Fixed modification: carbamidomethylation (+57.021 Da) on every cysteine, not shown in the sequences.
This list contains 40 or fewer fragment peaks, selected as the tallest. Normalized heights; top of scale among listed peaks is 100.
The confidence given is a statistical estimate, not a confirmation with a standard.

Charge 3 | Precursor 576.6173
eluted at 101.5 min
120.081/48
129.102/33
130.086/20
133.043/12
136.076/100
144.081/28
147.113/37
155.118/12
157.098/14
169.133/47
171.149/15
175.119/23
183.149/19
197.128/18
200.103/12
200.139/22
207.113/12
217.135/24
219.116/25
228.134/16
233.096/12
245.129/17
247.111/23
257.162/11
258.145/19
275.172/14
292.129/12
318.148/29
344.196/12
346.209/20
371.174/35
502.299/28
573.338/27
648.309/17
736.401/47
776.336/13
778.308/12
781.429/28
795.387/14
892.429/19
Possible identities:
1. M[+15.9949]VAFDESPVYAGVAQK: confident, 99%
Chemical formula: C77H118N18O25S; Theoretical neutral mass: 1726.8236 Da; Bonds covered: 8 of 15; Precursor neutral mass: 1726.830 Da
Annotation: imm(F) = 120.08 | y1-18 = 129.10 | y1-17 = 130.09 | imm(Y) = 136.08 | y1 = 147.11 | int. GV = 157.10 | int. PV-28 = 169.13 | int. PV = 197.13 | int. AQ = 200.10 | a2 = 219.12 | int. AGV = 228.13 | b2 = 247.11 | y2-18 = 257.16 | y2-17 = 258.15 | y2 = 275.17 | int. YAG = 292.13 | b3 = 318.15 | y3 = 346.21 | y5 = 502.30 | y6 = 573.34 | y7 = 736.40 | b7-18 = 778.31

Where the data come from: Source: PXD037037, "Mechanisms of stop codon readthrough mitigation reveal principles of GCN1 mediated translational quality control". The study covers Caenorhabditis elegans and Homo sapiens. Proteins were digested with trypsin. Data were collected with HCD fragmentation on Q Exactive HF.